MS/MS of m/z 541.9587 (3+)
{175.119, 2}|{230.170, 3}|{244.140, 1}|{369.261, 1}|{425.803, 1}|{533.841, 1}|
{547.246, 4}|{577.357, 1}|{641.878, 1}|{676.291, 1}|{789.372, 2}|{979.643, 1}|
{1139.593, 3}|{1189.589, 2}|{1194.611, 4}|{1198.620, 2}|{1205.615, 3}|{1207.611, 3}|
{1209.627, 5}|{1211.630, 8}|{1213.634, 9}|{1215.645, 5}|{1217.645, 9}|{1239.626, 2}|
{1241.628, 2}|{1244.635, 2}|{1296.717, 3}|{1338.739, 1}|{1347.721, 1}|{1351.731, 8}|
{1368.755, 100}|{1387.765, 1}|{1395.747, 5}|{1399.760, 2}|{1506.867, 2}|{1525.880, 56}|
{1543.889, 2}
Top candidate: (+304.21)-K(+304.21)LESSES(+79.97)R
How sure: 90%
Lower-ranked matches: none found
Monoisotopic mass: 1622.8526 Da
Precursor error: +1.0 ppm
Measured neutral mass: 1622.854 Da
Assigned peaks: 175.119 [y1] | 369.261 [b1(2+)] | 425.803 [b2(2+)] | 979.643 [b3] | 533.841 [b4(2+)] | 577.357 [b5(2+)] | 641.878 [b6(2+)] | 244.140 [y2-H3PO4] | 547.246 [y5-H3PO4] | 676.291 [y6-H3PO4] | 789.372 [y7-H3PO4]

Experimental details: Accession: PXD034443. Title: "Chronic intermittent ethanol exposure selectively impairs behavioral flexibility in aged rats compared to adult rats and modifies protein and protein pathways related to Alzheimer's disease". Sample: Rattus norvegicus. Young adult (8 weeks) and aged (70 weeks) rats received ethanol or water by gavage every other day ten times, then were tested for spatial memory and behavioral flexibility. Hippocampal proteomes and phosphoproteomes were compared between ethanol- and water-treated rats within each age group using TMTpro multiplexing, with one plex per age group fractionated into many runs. The sample: material: hippocampus; time: young adult (8 weeks old at start); extract: phosphopeptide enrichment; tmt mix: ethanol gavage and water gavage rats; fraction: 3. Digestion: trypsin. Instrument used: Q Exactive HF.